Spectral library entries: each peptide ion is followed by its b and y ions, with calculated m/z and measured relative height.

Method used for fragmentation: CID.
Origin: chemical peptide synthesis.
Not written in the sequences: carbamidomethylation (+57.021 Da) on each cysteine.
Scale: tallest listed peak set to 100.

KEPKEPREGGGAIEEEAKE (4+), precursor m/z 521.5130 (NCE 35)
148.060 2 y1
258.145 2 b2
276.155 7 y2
303.142 3 y5²⁺
347.193 12 y3
355.198 1 b3
367.664 9 y6²⁺
370.196 4 b10³⁺
389.204 1 b11³⁺
412.883 8 b12³⁺
424.206 8 y7²⁺
450.577 39 b13³⁺
458.888 2 y13³⁺
459.724 1 y8²⁺
476.235 18 y4
483.293 2 b4
488.235 4 y9²⁺
491.239 2 y14³⁺
493.591 97 b14³⁺
497.769 3 b8²⁺
536.606 33 b15³⁺
554.791 2 b10²⁺
579.620 13 b16³⁺
583.302 3 b11²⁺
603.299 11 b17³⁺
605.278 35 y5
609.778 7 y12²⁺
612.335 3 b5
618.820 98 b12²⁺
645.997 100 b18³⁺
652.317 8 y18³⁺
675.362 66 b13²⁺
709.388 9 b6
734.320 28 y6
736.355 4 y14²⁺
739.884 26 b14²⁺
804.405 5 b15²⁺
868.926 3 b16²⁺
904.445 17 b17²⁺

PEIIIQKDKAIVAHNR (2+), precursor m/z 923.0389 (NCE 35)
289.162 4 y2
340.187 43 b3
426.221 18 y3
453.271 39 b4
454.775 2 y8²⁺
469.271 1 b8²⁺
497.258 40 y4
566.355 22 b5
568.837 1 b10²⁺
576.336 2 y10²⁺
596.326 48 y5
625.379 2 b11²⁺
640.365 4 y11²⁺
694.413 21 b6
696.907 29 y12²⁺
709.410 37 y6
710.432 14 b13²⁺
753.449 34 y13²⁺
778.962 5 b14²⁺
780.448 64 y7
809.991 89 y14²⁺
822.508 16 b7
835.983 3 b15²⁺
874.513 17 y15²⁺
908.542 99 y8
937.535 29 b8
1023.569 100 y9
1065.630 20 b9
1136.667 15 b10
1151.664 76 y10
1249.751 27 b11
1279.723 72 y11
1348.820 33 b12
1392.807 42 y12
1419.857 16 b13
1505.891 5 y13
1556.916 8 b14
1670.959 8 b15

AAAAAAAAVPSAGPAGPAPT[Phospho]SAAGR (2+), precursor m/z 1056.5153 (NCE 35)
356.193 3 b5
427.230 5 b6
461.247 2 y5
498.267 11 b7
569.304 17 b8
630.790 1 y14²⁺
642.261 2 y6
668.373 42 b9
674.306 1 y15²⁺
722.833 4 y16²⁺
739.313 4 y7
765.425 2 b10
772.367 2 y17²⁺
807.885 3 y18²⁺
810.351 1 y8
843.404 2 y19²⁺
852.457 3 b11
878.923 4 y20²⁺
907.403 5 y9
923.495 6 b12
949.960 4 y22²⁺
964.425 14 y10
980.516 8 b13
985.478 2 y23²⁺
1020.997 3 y24²⁺
1035.462 4 y11
1132.515 7 y12
1148.606 6 b15
1189.536 12 y13
1205.627 4 b16
1260.573 3 y14
1302.680 1 b17
1347.605 6 y15
1373.717 4 b18
1444.658 100 y16
1543.726 6 y17
1614.764 3 y18
1809.853 2 b22
1880.890 1 b23
1937.912 2 b24

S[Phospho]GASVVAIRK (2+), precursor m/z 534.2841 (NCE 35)
225.027 2 b2
296.064 21 b3
303.214 25 y2
343.240 2 y6²⁺
383.096 4 b4
386.756 31 y7²⁺
416.298 15 y3
422.274 17 y8²⁺
450.785 100 y9²⁺
461.231 2 b9²⁺
482.165 6 b5
487.335 43 y4
581.233 2 b6
586.404 65 y5
652.270 2 b7
685.472 12 y6
765.354 1 b8
772.504 38 y7
921.455 12 b9